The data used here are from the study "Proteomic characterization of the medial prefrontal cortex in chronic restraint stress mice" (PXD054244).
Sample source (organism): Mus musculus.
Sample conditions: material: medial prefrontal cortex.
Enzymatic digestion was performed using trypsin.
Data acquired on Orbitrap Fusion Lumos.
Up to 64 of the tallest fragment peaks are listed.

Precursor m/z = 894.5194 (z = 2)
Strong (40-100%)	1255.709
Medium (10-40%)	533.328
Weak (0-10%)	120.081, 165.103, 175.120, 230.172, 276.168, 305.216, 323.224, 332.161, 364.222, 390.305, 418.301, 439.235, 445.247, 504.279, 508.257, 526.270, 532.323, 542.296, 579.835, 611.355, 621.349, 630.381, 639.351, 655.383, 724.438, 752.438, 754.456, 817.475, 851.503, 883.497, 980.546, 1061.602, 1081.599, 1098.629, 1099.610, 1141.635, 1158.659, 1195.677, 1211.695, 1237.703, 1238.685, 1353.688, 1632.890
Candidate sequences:
1) [TMTpro]-LDPPPFSLIVETR, probability 0.99
Modifications: a TMTpro tag on the N-terminus
Formula: C77[13C]7H135N17[15N]2O23
Monoisotopic mass: 1787.0154 Da
Precursor error: +5.0 ppm
Cleavages seen: 8 of 12
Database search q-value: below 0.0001
Source protein: Synaptojanin-1 (Synj1, Q8CHC4)
Protein positions: 13-25
Neutral mass: 1787.024 Da
Residues the ladder does not order: P5-F6, S7-I9, V10-E11
Fragment assignments: 175.120 (y1), 276.168 (y2), 504.279 (y4), 817.475 (y7), 1061.602 (y9), 1158.659 (y10), 579.835 (y10 2+), 1255.709 (y11), 418.301 (b1), 533.328 (b2), 630.381 (b3), 1141.635 (y10-NH3), 1237.703 (y11-H2O), 1238.685 (y11-NH3), 390.305 (a1), 332.161 (int(PFS)), 439.235 (int(PPPF)), 445.247 (int(PFSL)), 526.270 (int(PPPFS)), 542.296 (int(PPFSL)), 639.351 (int(PPPFSL)), 655.383 (int(PPFSLI)), 120.081 (Imm-F), 305.216 (whole tag)